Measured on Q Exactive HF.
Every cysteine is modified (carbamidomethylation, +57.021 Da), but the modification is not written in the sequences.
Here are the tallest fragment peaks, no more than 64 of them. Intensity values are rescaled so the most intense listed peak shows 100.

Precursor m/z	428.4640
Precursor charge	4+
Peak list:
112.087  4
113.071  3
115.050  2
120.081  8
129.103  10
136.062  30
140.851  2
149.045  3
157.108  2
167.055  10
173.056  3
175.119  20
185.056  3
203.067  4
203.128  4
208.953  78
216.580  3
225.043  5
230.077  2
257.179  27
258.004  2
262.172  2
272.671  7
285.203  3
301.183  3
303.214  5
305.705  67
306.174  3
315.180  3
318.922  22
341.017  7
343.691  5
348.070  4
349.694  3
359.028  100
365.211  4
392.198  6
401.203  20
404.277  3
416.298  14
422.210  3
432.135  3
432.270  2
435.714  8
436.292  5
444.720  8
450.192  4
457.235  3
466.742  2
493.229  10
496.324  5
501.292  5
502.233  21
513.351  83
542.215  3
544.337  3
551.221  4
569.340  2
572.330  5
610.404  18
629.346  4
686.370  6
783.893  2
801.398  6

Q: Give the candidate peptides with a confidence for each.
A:
1. RKFS(ph)AGGDSDPPLKR, 99%

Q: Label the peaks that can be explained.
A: R-NH3 immonium 112.087, internal GG 115.050, F immonium 120.081, y1-H2O 157.108, internal GD 173.056, y1 175.119, internal DS-H2O 185.056, internal DS 203.067, internal GGD 230.077, y4++ 257.179, b2 285.203, y2 303.214, y5++ 305.705, b6-H3PO4++ 315.180, b7-H3PO4++ 343.691, b8-H3PO4++ 401.203, a3 404.277, y3 416.298, b3 432.270, internal PPLK 436.292, b9-H3PO4++ 444.720, b8++ 450.192, y4-NH3 496.324, b4-H3PO4 501.292, b10-H3PO4++ 502.233, y4 513.351, b10-H2O++ 542.215, b10++ 551.221, b5-H3PO4 572.330, y5 610.404, b6-H3PO4 629.346, b7-H3PO4 686.370, b8-H3PO4 801.398